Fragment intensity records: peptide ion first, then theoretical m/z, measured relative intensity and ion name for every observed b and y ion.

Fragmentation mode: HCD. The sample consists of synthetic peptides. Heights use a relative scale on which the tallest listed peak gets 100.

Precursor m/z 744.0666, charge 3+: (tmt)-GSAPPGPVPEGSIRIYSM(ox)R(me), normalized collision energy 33
189.135 30 y1
287.192 10 b1
374.224 24 b2
445.261 100 b3
542.314 13 b4
556.798 47 y9++
586.265 3 y4
669.845 11 y11++
696.388 69 b6
766.425 8 b14++
767.906 3 y13++
796.417 2 y14++
822.967 3 b15++
844.943 10 y15++
892.509 34 b8
893.469 43 y16++
904.499 3 b16++
928.988 6 y17++
948.015 4 b17++
972.504 3 y18++
1021.533 8 b18++
1118.604 11 b10

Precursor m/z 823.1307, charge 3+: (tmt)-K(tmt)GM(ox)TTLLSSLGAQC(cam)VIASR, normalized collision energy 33
175.119 23 y1
262.151 10 y2
294.218 5 b1++
322.728 2 b2++
333.188 24 y3
396.246 7 b3++
417.219 2 y7++
446.272 21 y4
446.770 8 b4++
497.294 46 b5++
537.790 4 y10++
545.341 14 y5
553.836 73 b6++
587.428 6 b1
610.378 66 b7++
653.894 35 b8++
697.410 29 b9++
705.371 25 y6
753.952 15 b10++
782.463 20 b11++
817.981 9 b12++
833.430 24 y7
882.010 5 b13++
904.467 23 y8
961.488 100 y9
962.026 5 b14++
993.580 3 b5
1011.560 2 b15++
1074.572 25 y10
1106.664 4 b6
1161.604 31 y11
1219.748 2 b7
1248.636 52 y12
1361.721 19 y13
1474.805 5 y14
1575.852 4 y15

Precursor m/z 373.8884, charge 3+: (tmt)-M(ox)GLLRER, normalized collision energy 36
175.119 86 y1
230.635 4 y3++
287.177 8 y4++
304.162 34 y2
343.719 8 y5++
372.230 100 y6++
377.206 6 b1
434.227 20 b2
460.263 4 y3
547.311 5 b3
573.347 4 y4
743.452 7 y6

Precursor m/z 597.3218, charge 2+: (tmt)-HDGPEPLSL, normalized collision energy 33
110.071 1 imm(H)
132.102 3 y1
219.134 15 y2
318.669 7 b4++
332.218 1 y3
367.229 5 b1
383.190 33 b5++
429.271 18 y4
431.716 100 b6++
482.256 13 b2
488.258 16 b7++
531.775 7 b8++
539.278 14 b3
636.330 2 b4
765.373 55 b5
975.510 6 b7

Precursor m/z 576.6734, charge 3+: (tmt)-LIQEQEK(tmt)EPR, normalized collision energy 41
175.119 29 y1
272.172 100 y2
343.254 38 b1
379.740 5 y4++
401.214 3 y3
444.261 1 y5++
456.338 30 b2
508.290 7 y6++
572.812 2 y7++
584.397 20 b3
636.841 5 y8++
664.403 11 b7++
693.383 13 y9++
713.440 14 b4
728.924 17 b8++
758.472 3 y4
841.498 7 b5
887.515 2 y5
970.541 10 b6
1015.573 3 y6
1144.616 4 y7
1272.675 6 y8
1385.759 2 y9

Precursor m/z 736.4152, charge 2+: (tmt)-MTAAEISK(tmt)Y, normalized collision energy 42
361.211 39 b1
462.258 40 b2
533.295 47 b3
539.339 22 y2
604.333 53 b4
626.371 39 y3
645.878 3 b8++
733.375 100 b5
739.455 19 y4
846.459 26 b6
868.498 11 y5
933.491 9 b7
939.535 12 y6
1010.572 9 y7
1111.620 10 y8

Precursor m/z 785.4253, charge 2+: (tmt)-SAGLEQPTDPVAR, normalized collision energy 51
175.119 89 y1
246.156 17 y2
317.202 44 b1
345.224 4 y3
388.239 31 b2
442.277 100 y4
445.261 78 b3
558.345 35 b4
687.387 23 b5
815.446 5 b6

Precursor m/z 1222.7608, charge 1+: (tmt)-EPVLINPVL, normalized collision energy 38
231.170 2 y2
328.223 6 y3
359.213 93 b1
442.266 2 y4
456.266 31 b2
555.334 89 b3
668.418 100 b4
781.502 26 b5
895.545 20 b6
992.598 2 b7

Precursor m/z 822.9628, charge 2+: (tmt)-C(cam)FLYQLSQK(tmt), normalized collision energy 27
376.276 81 y1
390.201 92 b1
504.334 41 y2
537.269 57 b2
591.366 100 y3
650.353 97 b3
704.450 69 y4
813.417 71 b4
832.509 69 y5
941.475 58 b5
995.572 80 y6
1054.559 45 b6
1108.656 34 y7
1141.591 21 b7
1255.725 39 y8

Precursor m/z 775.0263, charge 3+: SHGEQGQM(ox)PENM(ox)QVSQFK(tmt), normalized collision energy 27
225.098 7 b2
326.205 2 y3++
376.276 25 y1
411.162 5 b4
436.172 2 b8++
523.344 38 y2
539.221 9 b5
556.802 4 y7++
596.242 4 b6
606.241 4 b11++
613.824 2 y8++
651.403 16 y3
679.759 18 b12++
724.301 18 b7
726.871 36 y10++
738.435 100 y4
743.788 14 b13++
793.322 14 b14++
800.389 7 y11++
837.503 20 y5
871.336 45 b8
965.562 7 y6
1097.432 7 b10
1112.597 2 y7
1211.475 4 b11
1358.510 2 b12

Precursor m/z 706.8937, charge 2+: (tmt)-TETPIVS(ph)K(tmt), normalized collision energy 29
331.218 33 b1
376.276 74 y1
460.260 73 b2
561.308 100 b3
642.343 4 y3
771.445 22 b5
852.479 10 y5
870.513 17 b6

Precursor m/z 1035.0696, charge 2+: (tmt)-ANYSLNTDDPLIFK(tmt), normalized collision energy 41
301.207 57 b1
376.276 85 y1
415.250 89 b2
523.344 100 y2
578.314 57 b3
636.428 38 y3
665.346 75 b4
749.512 7 y4
778.430 31 b5
846.565 85 y5
892.473 24 b6
961.592 6 y6
993.520 5 b7
1076.619 2 y7
1108.547 19 b8
1177.667 2 y8
1223.574 35 b9
1291.710 2 y9
1320.627 3 b10

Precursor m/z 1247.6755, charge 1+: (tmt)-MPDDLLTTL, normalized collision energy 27
361.211 60 b1
458.263 2 b2
573.290 49 b3
688.317 100 b4
801.401 51 b5
887.472 36 y8
914.485 87 b6
1015.533 48 b7
1116.581 36 b8

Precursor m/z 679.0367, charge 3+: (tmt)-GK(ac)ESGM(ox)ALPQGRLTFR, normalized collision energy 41
175.119 100 y1
229.152 2 b2++
287.192 14 b1
293.674 15 b3++
322.187 15 y2
337.190 11 b4++
346.714 2 y5++
365.700 15 b5++
375.224 8 y6++
423.235 13 y3
439.218 17 b6++
457.297 36 b2
474.737 1 b7++
487.780 42 y8++
536.319 20 y4
544.322 14 y9++
579.841 32 y10++
586.340 37 b3
653.358 6 y11++
673.372 13 b4
692.420 1 y5
730.393 54 b5
749.442 4 y6
857.461 5 b14++
877.429 11 b6
930.996 1 b15++
948.466 9 b7
974.553 14 y8
1061.550 1 b8
1087.637 1 y9